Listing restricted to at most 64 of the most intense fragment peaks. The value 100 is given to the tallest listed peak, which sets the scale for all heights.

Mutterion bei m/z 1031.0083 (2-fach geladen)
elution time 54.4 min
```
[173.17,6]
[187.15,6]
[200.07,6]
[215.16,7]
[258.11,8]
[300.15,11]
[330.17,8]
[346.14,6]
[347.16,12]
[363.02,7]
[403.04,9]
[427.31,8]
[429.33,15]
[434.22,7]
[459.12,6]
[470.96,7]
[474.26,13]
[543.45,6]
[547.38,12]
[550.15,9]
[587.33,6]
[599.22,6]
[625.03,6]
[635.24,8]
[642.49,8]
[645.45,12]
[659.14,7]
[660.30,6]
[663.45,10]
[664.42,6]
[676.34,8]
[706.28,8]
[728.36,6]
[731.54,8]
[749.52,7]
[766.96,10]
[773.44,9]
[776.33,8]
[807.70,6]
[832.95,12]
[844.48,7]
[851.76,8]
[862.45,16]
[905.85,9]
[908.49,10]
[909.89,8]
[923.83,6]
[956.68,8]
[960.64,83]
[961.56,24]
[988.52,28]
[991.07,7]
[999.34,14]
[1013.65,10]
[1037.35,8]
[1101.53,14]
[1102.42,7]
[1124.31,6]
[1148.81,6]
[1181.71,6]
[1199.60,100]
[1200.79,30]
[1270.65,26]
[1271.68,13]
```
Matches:
1. IEGESFQAPAAPSAGTSIAEK, 99%
Modified residues: none; Chemical formula: C89H141N23O33; Monoisotopic mass: 2060.0062 Da; Intensity explained: 59%; Backbone bonds with an ion: 10 of 20; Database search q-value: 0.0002; Residues whose order the peaks leave open: I1-E2, S5-F6, P9-A11, P12-S13, A14-T16, S17-I18, A19-K21
Marked peaks: 215.16: a2; 258.11: y2-18; 300.15: b3; 330.17: y3-17; 347.16: y3; 429.33: b4; 547.38: y5; 635.24: a6; 645.45: b6-18; 663.45: b6; 773.44: b7-18 or y16^2+; 776.33: y8; 844.48: b8-18; 862.45: b8; 909.89: y19^2+; 960.64: y10; 961.56: y10 isotope; 1013.65: y11-18 or b10-17; 1101.53: b11; 1102.42: b11 isotope; 1199.60: y13; 1200.79: y13 isotope; 1270.65: y14; 1271.68: y14 isotope

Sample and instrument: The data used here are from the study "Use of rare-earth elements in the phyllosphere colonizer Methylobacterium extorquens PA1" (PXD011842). This sample is of Methylorubrum extorquens PA1 origin. Experimental condition: strain: PA1; material: bacterial cells; setting: in planta (Arabidopsis thaliana phyllosphere). The proteins were cleaved with trypsin. The mass spectrometer used was Orbitrap Fusion, with HCD as the fragmentation method. Low-resolution MS/MS; allow 0.5 m/z on fragment masses.